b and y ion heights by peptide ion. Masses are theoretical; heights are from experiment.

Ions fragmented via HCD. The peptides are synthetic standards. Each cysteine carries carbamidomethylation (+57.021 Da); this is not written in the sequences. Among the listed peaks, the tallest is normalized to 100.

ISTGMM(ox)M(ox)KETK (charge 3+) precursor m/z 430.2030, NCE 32
147.113,"55" = y1+
201.123,"53" = b2+
248.160,"100" = y2+
359.193,"19" = b4+
377.203,"16" = y3+
400.188,"16" = y6++
465.708,"12" = y7++
494.219,"54" = y8++
505.298,"16" = y4+
544.743,"45" = y9++
588.259,"31" = y10++
652.333,"16" = y5+
799.369,"20" = y6+
912.399,"4" = b8+
930.409,"8" = y7+
987.431,"26" = y8+

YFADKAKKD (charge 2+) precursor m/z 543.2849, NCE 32
262.140,"23" = y2+
311.139,"37" = b2+
352.701,"8" = y6++
382.176,"6" = b3+
388.219,"20" = y7++
390.235,"16" = y3+
461.272,"10" = y4+
461.753,"43" = y8++
476.766,"16" = b8++
589.367,"16" = y5+
696.335,"13" = b6+
704.394,"28" = y6+
775.431,"100" = y7+
824.430,"8" = b7+
922.499,"23" = y8+

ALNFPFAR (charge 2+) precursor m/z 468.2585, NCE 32
175.119,"13" = y1+
185.128,"25" = b2+
245.642,"6" = y4++
246.156,"2" = y2+
299.171,"21" = b3+
319.176,"2" = y5++
376.198,"2" = y6++
393.224,"9" = y3+
446.240,"1" = b4+
490.277,"100" = y4+
637.346,"35" = y5+
751.389,"86" = y6+
864.473,"2" = y7+

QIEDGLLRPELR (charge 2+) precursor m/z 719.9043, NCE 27
175.119,"12" = y1+
242.150,"3" = b2+
288.203,"49" = y2+
477.298,"100" = y8++
486.219,"1" = b4+
514.298,"11" = y4+
534.812,"11" = y9++
655.875,"1" = y11++
925.510,"4" = b8+
953.589,"3" = y8+
1151.605,"27" = b10+
1264.690,"7" = b11+

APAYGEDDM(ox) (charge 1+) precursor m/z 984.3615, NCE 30
166.053,"38" = y1+
169.097,"48" = b2+
240.134,"100" = b3+
281.080,"47" = y2+
396.107,"51" = y3+
403.198,"43" = b4+
460.219,"26" = b5+
582.171,"47" = y5+
589.262,"42" = b6+
704.289,"43" = b7+
745.234,"86" = y6+
819.316,"72" = b8+
913.324,"55" = y8+

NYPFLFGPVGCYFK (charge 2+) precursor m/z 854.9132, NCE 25
278.114,"7" = b2+
294.181,"1" = y2+
375.166,"3" = b3+
522.235,"3" = b4+
635.319,"7" = b5+
674.297,"6" = y5+
716.360,"100" = y12++
782.387,"5" = b6+
797.892,"6" = y13++
839.409,"2" = b7+
870.418,"13" = y7+
927.439,"38" = y8+
1074.508,"34" = y9+
1187.592,"13" = y10+
1334.660,"6" = y11+
1431.713,"28" = y12+

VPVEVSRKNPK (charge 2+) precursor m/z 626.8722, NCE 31
147.113,"3" = y1+
197.128,"14" = b2+
244.166,"23" = y2+
296.197,"3" = b3+
358.208,"4" = y3+
425.239,"7" = b4+
448.272,"2" = b8++
479.277,"5" = y8++
505.293,"6" = b9++
524.308,"1" = b5+
528.812,"8" = y9++
553.819,"2" = b10++
577.338,"100" = y10++
642.405,"1" = y5+
729.437,"8" = y6+
828.505,"8" = y7+
895.536,"6" = b8+
957.548,"13" = y8+
1009.579,"14" = b9+
1056.616,"14" = y9+
1153.669,"3" = y10+

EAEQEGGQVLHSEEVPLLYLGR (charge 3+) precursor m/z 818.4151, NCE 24
175.119,"1" = y1+
201.087,"16" = b2+
232.140,"4" = y2+
330.130,"13" = b3+
345.224,"6" = y3+
416.258,"76" = y7++
458.188,"9" = b4+
465.792,"5" = y8++
508.288,"16" = y4+
587.231,"14" = b5+
589.775,"1" = b11++
621.372,"15" = y5+
644.252,"2" = b6+
697.813,"4" = b13++
701.274,"1" = b7+
706.880,"15" = y12++
734.456,"6" = y6+
762.334,"12" = b14++
763.422,"10" = y13++
811.868,"11" = b15++
812.956,"12" = y14++
829.332,"2" = b8+
831.509,"100" = y7+
876.986,"4" = y15++
905.497,"17" = y16++
928.401,"2" = b9+
930.577,"7" = y8+
934.007,"97" = y17++
998.529,"55" = y18++
1041.485,"1" = b10+
1059.620,"6" = y9+
1062.558,"20" = y19++
1127.079,"10" = y20++
1188.662,"3" = y10+
1275.694,"7" = y11+
1412.753,"4" = y12+
1523.661,"1" = b14+
1525.837,"2" = y13+
1622.729,"5" = b15+

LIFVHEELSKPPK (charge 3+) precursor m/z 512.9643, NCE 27
227.175,"11" = b2+
341.218,"9" = y3+
532.790,"17" = y9++
556.345,"2" = y5+
582.325,"9" = y10++
647.364,"4" = b11++
655.859,"100" = y11++
669.429,"2" = y6+
712.401,"22" = y12++
798.472,"2" = y7+
868.456,"1" = b7+
927.515,"3" = y8+
1064.573,"2" = y9+

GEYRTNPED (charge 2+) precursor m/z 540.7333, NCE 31
134.045,"7" = y1+
187.071,"10" = b2+
263.087,"3" = y2+
360.140,"28" = y3+
361.167,"9" = b6++
409.693,"21" = b7++
474.215,"5" = b8++
506.236,"5" = b4+
607.283,"4" = b5+
721.326,"100" = b6+
731.332,"2" = y6+
894.395,"10" = y7+
947.422,"9" = b8+

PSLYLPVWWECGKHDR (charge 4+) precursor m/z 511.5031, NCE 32
175.119,"34" = y1+
185.092,"8" = b2+
290.146,"10" = y2+
298.176,"25" = b3+
386.680,"17" = y6++
425.189,"2" = y9+++
427.205,"28" = y3+
451.201,"16" = y7++
461.239,"52" = b4+
490.563,"8" = y11+++
544.241,"71" = y8++
555.300,"5" = y4+
574.324,"93" = b5+
612.321,"16" = y5+
637.280,"100" = y9++
671.376,"11" = b6+
686.814,"18" = y10++
735.341,"15" = y11++
770.445,"12" = b7+
772.352,"28" = y6+
901.394,"37" = y7+
1087.474,"13" = y8+
1273.553,"3" = y9+

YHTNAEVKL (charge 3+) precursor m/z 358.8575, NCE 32
132.102,"13" = y1+
260.197,"68" = y2+
301.130,"100" = b2+
359.265,"27" = y3+
402.177,"21" = b3+
488.308,"7" = y4+
516.220,"13" = b4+
587.257,"10" = b5+

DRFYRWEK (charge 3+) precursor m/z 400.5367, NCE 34
147.113,"33" = y1+
272.135,"20" = b2+
276.155,"3" = y2+
369.688,"100" = b5++
391.203,"16" = y5++
419.204,"17" = b3+
462.235,"13" = y3+
462.727,"21" = b6++
464.737,"6" = y6++
527.249,"46" = b7++
582.267,"11" = b4+
618.336,"1" = y4+
738.368,"3" = b5+
781.399,"2" = y5+